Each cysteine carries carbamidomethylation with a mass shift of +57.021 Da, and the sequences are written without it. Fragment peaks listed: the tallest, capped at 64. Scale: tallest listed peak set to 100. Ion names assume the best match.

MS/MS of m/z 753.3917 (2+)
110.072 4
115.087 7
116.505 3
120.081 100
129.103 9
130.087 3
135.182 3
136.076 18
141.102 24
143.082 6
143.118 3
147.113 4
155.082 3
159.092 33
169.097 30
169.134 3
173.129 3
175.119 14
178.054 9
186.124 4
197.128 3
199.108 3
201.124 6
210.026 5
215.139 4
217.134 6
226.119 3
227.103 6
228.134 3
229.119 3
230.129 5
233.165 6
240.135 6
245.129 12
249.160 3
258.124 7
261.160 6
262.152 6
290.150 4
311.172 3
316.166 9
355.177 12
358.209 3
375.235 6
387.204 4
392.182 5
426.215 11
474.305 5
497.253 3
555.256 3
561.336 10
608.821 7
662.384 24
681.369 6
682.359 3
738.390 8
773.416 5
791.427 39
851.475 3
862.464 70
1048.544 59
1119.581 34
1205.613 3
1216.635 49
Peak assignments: no assignments
Candidate: no reliable match
Precursor neutral mass: 1504.769 Da

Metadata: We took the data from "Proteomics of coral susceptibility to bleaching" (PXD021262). Sample details: organism: Montipora capitata; material: coral tissue and skeletal matrix. Cleaved with trypsin. The instrument in this experiment was Q Exactive; ions were fragmented by HCD.